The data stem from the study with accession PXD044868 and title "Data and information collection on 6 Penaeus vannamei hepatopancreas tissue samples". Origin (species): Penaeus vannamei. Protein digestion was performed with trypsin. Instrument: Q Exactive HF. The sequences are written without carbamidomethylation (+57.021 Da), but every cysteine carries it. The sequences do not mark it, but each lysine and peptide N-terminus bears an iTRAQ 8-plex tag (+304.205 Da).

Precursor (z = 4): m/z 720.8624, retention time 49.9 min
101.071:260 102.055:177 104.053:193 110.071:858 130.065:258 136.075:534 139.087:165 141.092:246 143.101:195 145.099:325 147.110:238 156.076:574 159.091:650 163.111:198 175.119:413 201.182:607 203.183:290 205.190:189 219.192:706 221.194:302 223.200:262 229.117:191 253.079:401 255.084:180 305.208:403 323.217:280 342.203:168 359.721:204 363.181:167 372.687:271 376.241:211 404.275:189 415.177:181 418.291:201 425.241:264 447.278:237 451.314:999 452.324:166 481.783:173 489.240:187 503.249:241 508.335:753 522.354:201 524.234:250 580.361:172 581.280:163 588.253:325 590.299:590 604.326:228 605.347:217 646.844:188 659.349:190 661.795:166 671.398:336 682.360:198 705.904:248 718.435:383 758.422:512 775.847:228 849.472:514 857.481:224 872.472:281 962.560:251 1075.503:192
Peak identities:
175.12	y1
363.18	y3
604.33	y5
590.30	b8++
646.84	b9++
682.36	b10++
503.25	b6-H2O++
101.07	immonium Q
102.06	immonium E
104.05	immonium M
110.07	immonium H
136.08	immonium Y
159.09	immonium W
Peptide: YTEHSTVGLAQQWDQLDQLGMR
Match confidence: 0.90
Molecular formula: C118[13C]7H194N35[15N]O40S; Theoretical neutral mass: 2879.4179 Da; Error: +0.9 ppm; Intensity explained: 24%; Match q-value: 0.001; Protein match: Spectrin alpha chain (C7M84_018870, A0A3R7LUE4); Order not fixed by the main ion series: Y1-G8, Q11-D17, Q18-L19, G20-M21